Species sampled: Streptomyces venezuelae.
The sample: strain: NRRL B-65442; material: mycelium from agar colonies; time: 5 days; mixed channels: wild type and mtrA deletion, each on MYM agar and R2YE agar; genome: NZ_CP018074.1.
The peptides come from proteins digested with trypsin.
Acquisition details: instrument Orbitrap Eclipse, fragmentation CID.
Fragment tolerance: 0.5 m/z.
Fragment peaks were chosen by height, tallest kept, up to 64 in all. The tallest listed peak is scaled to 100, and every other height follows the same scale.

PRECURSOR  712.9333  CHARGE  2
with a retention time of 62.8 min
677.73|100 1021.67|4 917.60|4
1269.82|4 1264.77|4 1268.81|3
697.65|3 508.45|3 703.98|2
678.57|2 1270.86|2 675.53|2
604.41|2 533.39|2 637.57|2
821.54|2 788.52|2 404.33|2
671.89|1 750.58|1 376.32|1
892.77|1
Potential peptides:
#1 (tmtpro)-VEAALEGK(tmtpro) (confidence 0.90)
PTMs: a TMTpro tag on the N-terminus and a TMTpro tag on K8
Mass error: -0.8 ppm
Bond coverage: 6 of 7
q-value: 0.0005
Observed mass: 1423.852 Da
Order not shown by the fragments: G7-K8
Matched peaks:
376.32 → a1
404.33 → b1
508.45 → y2
533.39 → b2
604.41 → b3
675.53 → b4
703.98 → p-H2O++
788.52 → b5
917.60 → b6
1021.67 → y7